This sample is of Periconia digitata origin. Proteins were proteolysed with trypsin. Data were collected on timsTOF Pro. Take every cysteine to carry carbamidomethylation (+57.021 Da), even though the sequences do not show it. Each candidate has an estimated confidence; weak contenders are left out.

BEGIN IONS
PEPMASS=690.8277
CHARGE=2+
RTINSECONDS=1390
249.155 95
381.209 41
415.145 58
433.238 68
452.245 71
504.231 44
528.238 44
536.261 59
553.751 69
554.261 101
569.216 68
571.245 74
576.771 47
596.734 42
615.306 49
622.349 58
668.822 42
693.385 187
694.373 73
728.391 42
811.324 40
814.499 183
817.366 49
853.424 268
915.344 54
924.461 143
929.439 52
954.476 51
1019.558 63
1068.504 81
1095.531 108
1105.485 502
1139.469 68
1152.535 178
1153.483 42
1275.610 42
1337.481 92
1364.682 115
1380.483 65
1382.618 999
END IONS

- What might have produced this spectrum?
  {"DIGGNACALGAAYK": "99%"}

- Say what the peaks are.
  381.209 y3, 452.245 y4, 528.238 b6, 576.771 y12++, 622.349 y6, 693.385 y7, 853.424 y8, 924.461 y9, 1152.535 y12